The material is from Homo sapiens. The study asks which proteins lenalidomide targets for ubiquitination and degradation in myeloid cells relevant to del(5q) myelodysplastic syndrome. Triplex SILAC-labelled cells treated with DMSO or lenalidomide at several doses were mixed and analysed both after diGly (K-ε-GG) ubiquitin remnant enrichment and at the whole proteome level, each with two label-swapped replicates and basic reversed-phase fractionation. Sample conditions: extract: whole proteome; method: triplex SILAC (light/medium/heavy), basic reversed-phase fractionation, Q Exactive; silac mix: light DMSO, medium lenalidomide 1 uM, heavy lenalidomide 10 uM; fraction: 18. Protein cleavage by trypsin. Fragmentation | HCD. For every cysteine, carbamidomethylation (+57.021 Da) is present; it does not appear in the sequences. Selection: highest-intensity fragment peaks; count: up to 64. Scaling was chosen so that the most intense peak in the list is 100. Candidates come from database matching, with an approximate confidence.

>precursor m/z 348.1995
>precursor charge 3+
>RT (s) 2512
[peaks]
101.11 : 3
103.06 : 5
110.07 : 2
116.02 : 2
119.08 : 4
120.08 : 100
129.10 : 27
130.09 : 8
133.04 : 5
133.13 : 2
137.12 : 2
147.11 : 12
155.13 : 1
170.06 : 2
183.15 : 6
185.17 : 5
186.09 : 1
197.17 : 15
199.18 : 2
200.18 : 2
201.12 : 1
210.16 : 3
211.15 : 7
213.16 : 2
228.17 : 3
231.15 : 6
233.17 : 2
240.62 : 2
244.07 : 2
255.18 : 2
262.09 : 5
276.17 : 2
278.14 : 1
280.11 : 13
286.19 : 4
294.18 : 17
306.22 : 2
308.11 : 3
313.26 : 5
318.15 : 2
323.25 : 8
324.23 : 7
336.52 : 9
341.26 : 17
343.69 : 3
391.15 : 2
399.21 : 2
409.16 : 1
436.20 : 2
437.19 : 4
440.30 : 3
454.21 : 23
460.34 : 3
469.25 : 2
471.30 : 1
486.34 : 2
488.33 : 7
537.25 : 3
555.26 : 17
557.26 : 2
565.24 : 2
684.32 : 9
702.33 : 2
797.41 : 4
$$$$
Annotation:
mz,ion
120.08,imm(F)
129.10,y1-H2O
454.21,y3
294.18,y2
341.26,b3
555.26,y4
280.11,int CF-CO
147.11,y1
684.32,y5-H2O
130.09,y1-NH3
323.25,b3-H2O
488.33,b4
324.23,b3-NH3
211.15,b2-NH3
262.09,int TC
133.04,imm(C(cam))
185.17,int VL-CO
313.26,a3
797.41,y6-H2O
286.19,b5-H2O++
437.19,y3-NH3
210.16,b2-H2O
537.25,y4-H2O
101.11,a1
308.11,int CF
228.17,b2
276.17,y2-H2O
213.16,int VL
200.18,a2
436.20,y3-H2O
244.07,int TC-H2O
702.33,y5
391.15,int FTC-H2O
399.21,y6-H2O++
278.14,y4++
471.30,b4-NH3
409.16,int FTC
Peptide: KVLFTCFK
Est. probability: 0.99
Theoretical neutral mass: 1041.5681 Da
Precursor error: +8.2 ppm
Explained intensity: 80%
Measured neutral mass: 1041.577 Da